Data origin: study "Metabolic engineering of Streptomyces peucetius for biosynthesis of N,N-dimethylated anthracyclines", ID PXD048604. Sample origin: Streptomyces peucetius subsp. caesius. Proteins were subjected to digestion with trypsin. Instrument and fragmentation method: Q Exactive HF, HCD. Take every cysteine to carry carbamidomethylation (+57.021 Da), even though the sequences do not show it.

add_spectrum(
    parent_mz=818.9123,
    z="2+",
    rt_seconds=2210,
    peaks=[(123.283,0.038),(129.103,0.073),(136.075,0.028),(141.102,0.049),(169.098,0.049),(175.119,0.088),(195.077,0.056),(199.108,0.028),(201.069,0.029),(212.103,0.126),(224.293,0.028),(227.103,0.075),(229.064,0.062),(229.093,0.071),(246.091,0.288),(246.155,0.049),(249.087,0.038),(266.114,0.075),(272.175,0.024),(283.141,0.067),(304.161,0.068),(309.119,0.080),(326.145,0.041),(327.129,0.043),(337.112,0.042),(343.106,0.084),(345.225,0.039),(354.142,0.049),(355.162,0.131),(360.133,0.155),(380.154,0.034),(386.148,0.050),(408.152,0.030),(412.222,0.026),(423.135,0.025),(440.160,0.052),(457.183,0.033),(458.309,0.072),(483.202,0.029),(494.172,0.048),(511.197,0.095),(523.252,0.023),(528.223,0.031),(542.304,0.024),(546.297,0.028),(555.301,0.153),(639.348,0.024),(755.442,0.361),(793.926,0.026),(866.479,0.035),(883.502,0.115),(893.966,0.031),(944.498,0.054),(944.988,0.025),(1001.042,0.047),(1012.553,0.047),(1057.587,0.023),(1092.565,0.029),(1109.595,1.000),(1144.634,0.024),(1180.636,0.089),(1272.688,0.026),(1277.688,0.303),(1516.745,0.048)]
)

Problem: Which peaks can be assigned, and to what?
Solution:
y(1)	175.119
y(2)	246.155
y(3)	345.225
y(4)	458.309
y(7)	755.442
y(8)	883.502
y(10)	1109.595
y(10) 2+	555.301
y(11)	1180.636
y(12)	1277.688
y(12) 2+	639.348
b(2)	246.091
b(3)	360.133
b(4)	457.183
b(5)	528.223
y(8)-NH3	866.479
y(10)-NH3	1092.565
y(10)-H2O 2+	546.297
b(2)-NH3	229.064
b(3)-NH3	343.106
b(4)-NH3	440.160
b(5)-NH3	511.197
internal PA-CO	141.102
internal PA	169.098
internal PE-CO	199.108
internal NP	212.103
internal PE	227.103
internal NN	229.093
internal NPA	283.141
internal NNP	326.145
internal PEQ	355.162
internal PAPEQ	523.252

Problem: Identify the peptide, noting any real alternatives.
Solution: MNNPAPEQPAELVAR, 99%

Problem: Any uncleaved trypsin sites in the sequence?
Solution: None present.